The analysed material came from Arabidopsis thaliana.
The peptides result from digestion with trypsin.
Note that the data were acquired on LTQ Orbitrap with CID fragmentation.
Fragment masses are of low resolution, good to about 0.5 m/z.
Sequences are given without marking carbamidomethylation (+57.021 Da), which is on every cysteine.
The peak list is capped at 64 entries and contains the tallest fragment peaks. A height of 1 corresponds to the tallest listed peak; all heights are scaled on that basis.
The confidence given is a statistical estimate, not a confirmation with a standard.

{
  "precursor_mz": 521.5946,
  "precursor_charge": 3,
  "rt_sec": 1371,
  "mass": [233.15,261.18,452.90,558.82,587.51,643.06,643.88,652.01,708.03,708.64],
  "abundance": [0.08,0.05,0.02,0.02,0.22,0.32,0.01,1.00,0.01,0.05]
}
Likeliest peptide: FLQ[Deamidated]GPDTDKNEVAK
Estimated probability: 60%
Other candidates: FLQGPDTDKN[Deamidated]EVAK (25%)
These differ only in where the modification sits.
Organism: Arabidopsis thaliana
Observed mass: 1561.762 Da
Annotation, assuming the first: 452.90: y8++ | 587.51: y11++ +GPD | 652.01: y12++ +Q[Deamidated] | 261.18: b2 +FL | 643.06: y12-H2O++ | 233.15: a2